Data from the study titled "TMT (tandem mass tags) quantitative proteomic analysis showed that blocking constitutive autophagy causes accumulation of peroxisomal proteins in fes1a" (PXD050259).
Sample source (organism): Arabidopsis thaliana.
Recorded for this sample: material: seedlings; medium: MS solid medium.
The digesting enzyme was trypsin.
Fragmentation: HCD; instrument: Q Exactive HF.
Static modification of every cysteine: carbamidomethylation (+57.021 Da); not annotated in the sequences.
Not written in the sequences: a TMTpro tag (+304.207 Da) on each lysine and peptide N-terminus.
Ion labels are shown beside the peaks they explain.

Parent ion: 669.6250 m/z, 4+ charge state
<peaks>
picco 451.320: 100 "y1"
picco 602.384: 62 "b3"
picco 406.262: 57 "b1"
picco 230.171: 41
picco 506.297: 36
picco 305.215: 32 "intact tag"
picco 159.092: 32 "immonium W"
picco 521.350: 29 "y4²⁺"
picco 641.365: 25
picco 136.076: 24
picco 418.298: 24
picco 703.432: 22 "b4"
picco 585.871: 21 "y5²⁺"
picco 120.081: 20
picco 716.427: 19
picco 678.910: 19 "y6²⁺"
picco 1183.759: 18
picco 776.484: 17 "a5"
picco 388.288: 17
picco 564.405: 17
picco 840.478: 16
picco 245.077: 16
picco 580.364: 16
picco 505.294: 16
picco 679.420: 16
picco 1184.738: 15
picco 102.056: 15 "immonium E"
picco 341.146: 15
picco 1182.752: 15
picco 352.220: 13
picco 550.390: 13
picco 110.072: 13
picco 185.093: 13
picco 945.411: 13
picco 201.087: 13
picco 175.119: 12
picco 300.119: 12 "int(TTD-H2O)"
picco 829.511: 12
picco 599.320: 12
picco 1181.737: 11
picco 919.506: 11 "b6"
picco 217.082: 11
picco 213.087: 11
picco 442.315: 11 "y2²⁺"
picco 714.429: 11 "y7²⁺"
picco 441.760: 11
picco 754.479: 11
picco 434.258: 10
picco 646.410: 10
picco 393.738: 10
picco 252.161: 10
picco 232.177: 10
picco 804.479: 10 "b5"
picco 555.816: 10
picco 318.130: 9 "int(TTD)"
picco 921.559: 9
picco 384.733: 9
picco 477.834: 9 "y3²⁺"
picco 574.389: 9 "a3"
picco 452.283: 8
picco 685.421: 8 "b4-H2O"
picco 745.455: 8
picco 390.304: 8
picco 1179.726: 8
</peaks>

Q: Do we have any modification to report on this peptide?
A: No modifications to list.

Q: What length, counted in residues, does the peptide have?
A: 16 residues in total.

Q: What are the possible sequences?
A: TPVTTDEAEAWESAKK
How sure: 0.99

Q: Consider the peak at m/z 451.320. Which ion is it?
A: m/z 451.320 is identified as y1, representing the last residue (K), charge 1+.

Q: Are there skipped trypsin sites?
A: After K15; 1 in total.

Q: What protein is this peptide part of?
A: Protein TAB2 homolog, chloroplastic (ATAB2, Q9SFB3), residues 326 to 341.

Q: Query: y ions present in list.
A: y1, y2, y3, y4, y5, y6 and y7.